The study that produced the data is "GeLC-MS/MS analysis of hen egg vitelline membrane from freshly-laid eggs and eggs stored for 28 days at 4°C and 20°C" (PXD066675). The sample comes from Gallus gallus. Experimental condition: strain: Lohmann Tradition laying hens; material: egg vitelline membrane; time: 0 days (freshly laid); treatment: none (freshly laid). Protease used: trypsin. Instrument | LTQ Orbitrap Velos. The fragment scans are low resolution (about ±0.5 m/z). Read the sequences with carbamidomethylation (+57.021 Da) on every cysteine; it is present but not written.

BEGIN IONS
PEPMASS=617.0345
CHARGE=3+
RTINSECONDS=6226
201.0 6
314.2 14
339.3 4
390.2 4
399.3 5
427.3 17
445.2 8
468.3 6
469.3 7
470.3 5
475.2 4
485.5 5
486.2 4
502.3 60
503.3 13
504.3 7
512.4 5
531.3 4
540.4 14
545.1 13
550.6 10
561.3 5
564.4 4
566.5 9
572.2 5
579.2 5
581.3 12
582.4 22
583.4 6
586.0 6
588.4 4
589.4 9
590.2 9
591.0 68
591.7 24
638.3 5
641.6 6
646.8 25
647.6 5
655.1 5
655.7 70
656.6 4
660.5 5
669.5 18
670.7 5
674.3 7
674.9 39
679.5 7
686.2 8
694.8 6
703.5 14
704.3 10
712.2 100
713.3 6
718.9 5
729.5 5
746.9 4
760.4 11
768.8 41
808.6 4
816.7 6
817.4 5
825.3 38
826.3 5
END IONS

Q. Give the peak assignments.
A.
m/z 445.2: y4
m/z 502.3: y5 +G
m/z 729.5: y7 +NL
m/z 591.0: y11++
m/z 655.7: y12++ +E
m/z 712.2: y13++ +L
m/z 768.8: y14++ +L
m/z 825.3: y15++ +L
m/z 550.6: y15+++
m/z 314.2: b3 +AEL
m/z 427.3: b4 +L
m/z 540.4: b5 +L
m/z 669.5: b6 +E
m/z 503.3: y5 isotope

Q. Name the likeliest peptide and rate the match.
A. AELLLEPLKLNLGGNVR
Match probability: 99%

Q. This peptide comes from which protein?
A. Apolipoprotein B (APOB, A0A8V0XV56), residues 1804 to 1820.